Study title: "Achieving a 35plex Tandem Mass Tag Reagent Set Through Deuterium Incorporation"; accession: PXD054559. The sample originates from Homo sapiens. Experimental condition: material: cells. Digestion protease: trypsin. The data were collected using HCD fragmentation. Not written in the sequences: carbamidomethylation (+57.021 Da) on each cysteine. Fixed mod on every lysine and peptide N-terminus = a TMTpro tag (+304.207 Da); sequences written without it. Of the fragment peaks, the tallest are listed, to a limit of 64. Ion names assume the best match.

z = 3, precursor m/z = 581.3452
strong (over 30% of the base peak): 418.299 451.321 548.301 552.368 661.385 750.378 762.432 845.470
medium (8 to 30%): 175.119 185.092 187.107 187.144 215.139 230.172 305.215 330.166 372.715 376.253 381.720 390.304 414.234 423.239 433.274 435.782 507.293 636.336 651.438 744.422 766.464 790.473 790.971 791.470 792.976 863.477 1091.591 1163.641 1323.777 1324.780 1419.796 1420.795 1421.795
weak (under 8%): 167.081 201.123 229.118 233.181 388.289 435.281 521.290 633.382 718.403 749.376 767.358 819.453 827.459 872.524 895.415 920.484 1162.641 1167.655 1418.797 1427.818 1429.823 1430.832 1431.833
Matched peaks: 187.144 internal-LT-CO | 201.123 internal-VT | 215.139 internal-LT | 229.118 internal-DL | 305.215 cleaved tag | 330.166 internal-DLT | 433.274 b1 | 451.321 y1 | 548.301 b2 | 552.368 y2 | 651.438 y3 | 661.385 b3 | 744.422 b4-H2O | 762.432 b4 | 766.464 y4 | 845.470 b5-H2O | 863.477 b5 | 1091.591 b7
Candidate: QDLTTLDVTK (very high)
Elemental formula: C64[13C]14H134N14[15N]4O25; Calculated monoisotopic mass: 1741.0119 Da; Precursor mass error: +1.1 ppm; Cleavages seen: 9 of 9; Neutral mass: 1741.014 Da